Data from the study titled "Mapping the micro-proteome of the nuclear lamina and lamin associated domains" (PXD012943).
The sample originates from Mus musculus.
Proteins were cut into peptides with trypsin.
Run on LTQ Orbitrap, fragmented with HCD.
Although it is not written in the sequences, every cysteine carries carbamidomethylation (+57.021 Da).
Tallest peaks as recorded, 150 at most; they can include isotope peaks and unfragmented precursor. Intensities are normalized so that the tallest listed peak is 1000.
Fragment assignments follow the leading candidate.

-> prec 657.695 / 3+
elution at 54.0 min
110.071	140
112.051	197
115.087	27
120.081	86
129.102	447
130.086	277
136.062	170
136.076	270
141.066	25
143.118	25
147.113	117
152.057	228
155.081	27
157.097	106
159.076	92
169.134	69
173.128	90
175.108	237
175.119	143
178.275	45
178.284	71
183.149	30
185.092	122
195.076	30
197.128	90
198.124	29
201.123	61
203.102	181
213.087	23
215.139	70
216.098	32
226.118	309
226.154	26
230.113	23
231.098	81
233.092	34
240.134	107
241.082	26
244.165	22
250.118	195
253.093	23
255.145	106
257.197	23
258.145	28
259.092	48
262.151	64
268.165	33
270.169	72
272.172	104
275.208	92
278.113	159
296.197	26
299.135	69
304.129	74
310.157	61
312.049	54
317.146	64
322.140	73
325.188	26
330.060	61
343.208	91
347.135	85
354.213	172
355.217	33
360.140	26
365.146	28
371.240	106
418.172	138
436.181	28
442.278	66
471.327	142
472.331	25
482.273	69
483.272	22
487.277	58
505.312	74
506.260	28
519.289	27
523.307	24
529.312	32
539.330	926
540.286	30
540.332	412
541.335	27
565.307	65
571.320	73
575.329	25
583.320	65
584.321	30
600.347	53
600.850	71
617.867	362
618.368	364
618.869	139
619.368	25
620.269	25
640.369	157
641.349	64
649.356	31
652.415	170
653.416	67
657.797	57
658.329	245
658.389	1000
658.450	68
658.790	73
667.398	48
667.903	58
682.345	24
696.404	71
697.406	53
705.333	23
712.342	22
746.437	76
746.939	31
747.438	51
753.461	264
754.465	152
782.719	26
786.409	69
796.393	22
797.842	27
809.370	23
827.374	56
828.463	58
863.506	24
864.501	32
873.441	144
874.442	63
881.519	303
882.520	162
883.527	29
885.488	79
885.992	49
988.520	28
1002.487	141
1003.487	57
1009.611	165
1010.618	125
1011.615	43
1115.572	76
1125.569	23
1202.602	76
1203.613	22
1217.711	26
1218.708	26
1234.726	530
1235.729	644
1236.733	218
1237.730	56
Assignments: y1 +R at 175.119, y2 +P at 272.172, y3 +A at 343.208, y4 +V at 442.278, y5 +P at 539.330, y5^2 at 270.169, y6 +L at 652.415, y7 +T at 753.461, y8 +Q at 881.519, y9 +K at 1009.611, y9^2 at 505.312, y11 +PQ at 1234.726, y11^2 at 617.867, y12^2 +V at 667.398, y14^2 +SA at 746.437, b2 +TT at 203.102, b3 +N at 317.146, y2-NH3 at 255.145, y8-H2O at 863.506, y8-NH3 at 864.501, b2-H2O at 185.092, b3-H2O at 299.135, b6-H2O at 620.269, a2 at 175.108, int(SAV-H2O) at 240.134, int(SAV) at 258.145, int(AVP) at 268.165, int(YSA-H2O) at 304.129, int(YSA) at 322.140, int(VPQ) at 325.188, int(NYS-H2O) at 347.135, int(PQK) at 354.213, int(NYS) at 365.146, int(NYSA) at 436.181, int(PQKQ) at 482.273, int(PQKQT) at 583.320, int(PQKQTL) at 696.404, imm(Y) at 136.076, int(PQK) M+1 at 355.217, int(PQKQ) M+1 at 483.272, y5 M+1 at 540.332, y5 M+2 at 541.335, int(PQKQT) M+1 at 584.321, y11^2 M+1 at 618.368, y11^2 M+2 at 618.869, y11^2 M+3 at 619.368, y6 M+1 at 653.416, y12^2 M+1 at 667.903, int(PQKQTL) M+1 at 697.406, y14^2 M+1 at 746.939, y14^2 M+2 at 747.438, y7 M+1 at 754.465, y8 M+1 at 882.520, y8 M+2 at 883.527, y9 M+1 at 1010.618, y9 M+2 at 1011.615, y11 M+1 at 1235.729, y11 M+2 at 1236.733, y11 M+3 at 1237.730
Candidate: TTNYSAVPQKQTLPVAPR (99%)
Modifications: none
Elemental formula: C87H143N25O27
Matched intensity: 51%
Cleavages seen: 14 of 17
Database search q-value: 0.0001
Protein: Zinc finger CCCH domain-containing protein 14 (Zc3h14, Q8BJ05)
Protein's organism: Mus musculus
Neutral mass: 1970.063 Da
Stretches of unproven order: S5-A6, P8-Q9